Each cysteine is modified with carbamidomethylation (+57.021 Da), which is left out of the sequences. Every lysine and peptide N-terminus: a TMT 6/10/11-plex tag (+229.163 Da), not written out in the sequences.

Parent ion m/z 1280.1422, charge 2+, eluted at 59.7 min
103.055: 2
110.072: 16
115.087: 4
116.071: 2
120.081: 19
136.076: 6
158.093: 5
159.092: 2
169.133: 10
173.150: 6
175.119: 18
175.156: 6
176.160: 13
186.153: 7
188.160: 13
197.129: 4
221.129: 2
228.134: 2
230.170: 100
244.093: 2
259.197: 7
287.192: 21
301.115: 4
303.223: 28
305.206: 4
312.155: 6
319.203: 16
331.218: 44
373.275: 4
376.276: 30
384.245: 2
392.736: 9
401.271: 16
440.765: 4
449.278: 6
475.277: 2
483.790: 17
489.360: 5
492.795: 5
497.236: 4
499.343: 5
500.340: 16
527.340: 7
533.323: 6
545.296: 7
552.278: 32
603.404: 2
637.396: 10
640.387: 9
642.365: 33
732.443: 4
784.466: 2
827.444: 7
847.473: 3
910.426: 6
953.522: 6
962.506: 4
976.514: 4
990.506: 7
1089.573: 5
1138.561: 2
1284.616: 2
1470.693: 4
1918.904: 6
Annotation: [(230.170, "tag ion"), (331.218, "b1"), (642.365, "b4"), (552.278, "y4"), (303.223, "a1"), (120.081, "Imm-F"), (175.119, "y1"), (990.506, "b7"), (827.444, "b6"), (527.340, "b3"), (136.076, "Imm-Y"), (312.155, "int(PVD)"), (910.426, "y8"), (499.343, "a3"), (1089.573, "b8"), (158.093, "y1-NH3"), (497.236, "int(PVDGQ)"), (301.115, "int(DGQ)"), (1470.693, "y12"), (1284.616, "y11"), (159.092, "Imm-W")]
Top candidate: TPVDGQYVWFNIGSVDTFER
How sure: firm, 99%
Alternatives: none found
Mods: only the fixed ones; Error: +2.1 ppm; Bonds covered: 10 of 19; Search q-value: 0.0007; Protein: Mitochondrial inner membrane m-AAA protease component AFG3L2 (Afg3l2, Q8JZQ2); Residues: 204-223; Species: Mus musculus; Order not fixed by the main ion series: P2-V3, G5-Q6, F10-I12, G13-D16, T17-E19

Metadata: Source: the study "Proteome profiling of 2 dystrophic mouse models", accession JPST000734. The sample was prepared from Mus musculus. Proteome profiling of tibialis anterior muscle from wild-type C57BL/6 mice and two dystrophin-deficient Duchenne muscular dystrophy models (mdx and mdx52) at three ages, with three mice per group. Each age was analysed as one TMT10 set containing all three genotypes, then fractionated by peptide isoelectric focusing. Experimental condition: strain: C57BL/6 background; material: tibialis anterior muscle; health: mixed: healthy and Duchenne muscular dystrophy models; time: 16 weeks of age; multiplexed genotypes: wild type, mdx, mdx52 (3 mice each); fraction: IEF fraction 16. Digestion was done with trypsin. Which instrument and fragmentation? Q Exactive and HCD.